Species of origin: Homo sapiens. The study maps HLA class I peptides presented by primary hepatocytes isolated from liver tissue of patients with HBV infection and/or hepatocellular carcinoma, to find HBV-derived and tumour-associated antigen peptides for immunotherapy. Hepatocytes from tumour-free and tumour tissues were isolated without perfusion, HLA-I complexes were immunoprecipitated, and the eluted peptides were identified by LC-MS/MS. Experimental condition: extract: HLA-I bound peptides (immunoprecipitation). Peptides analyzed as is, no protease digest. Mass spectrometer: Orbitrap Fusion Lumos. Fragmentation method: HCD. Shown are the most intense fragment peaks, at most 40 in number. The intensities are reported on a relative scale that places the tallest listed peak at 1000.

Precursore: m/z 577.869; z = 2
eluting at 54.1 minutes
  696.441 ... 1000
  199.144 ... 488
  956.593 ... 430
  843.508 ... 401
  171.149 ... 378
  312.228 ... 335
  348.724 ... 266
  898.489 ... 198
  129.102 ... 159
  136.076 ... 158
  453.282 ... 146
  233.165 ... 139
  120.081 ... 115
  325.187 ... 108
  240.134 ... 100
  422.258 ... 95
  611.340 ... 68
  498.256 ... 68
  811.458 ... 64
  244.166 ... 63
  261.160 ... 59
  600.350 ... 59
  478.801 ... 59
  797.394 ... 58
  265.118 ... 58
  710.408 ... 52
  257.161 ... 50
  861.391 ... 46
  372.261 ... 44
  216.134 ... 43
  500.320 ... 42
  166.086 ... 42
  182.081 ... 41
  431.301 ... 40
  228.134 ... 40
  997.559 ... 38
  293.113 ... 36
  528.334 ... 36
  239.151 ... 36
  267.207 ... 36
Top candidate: VVLFPVQKPK (prob. 0.99)
Formula: C57H95N13O12; Monoisotopic mass: 1153.7223 Da; Explained intensity: 78%; Bond coverage: 7 of 9; Protein match: Proline-rich acidic protein 1 (PRAP1, Q96NZ9); Position in protein: 60-69; Organism: Homo sapiens; Precursor neutral mass: 1153.723 Da
What each peak is:
244.17 y2
372.26 y3
500.32 y4
696.44 y6
348.72 y6++
843.51 y7
422.26 y7++
956.59 y8
478.80 y8++
528.33 y9++
199.14 b2
312.23 b3
129.10 y1-H2O
171.15 a2
228.13 int. VQ
233.17 int. LF-CO
257.16 int. QK
261.16 int. LF
325.19 int. PVQ
453.28 int. PVQK
120.08 imm(F)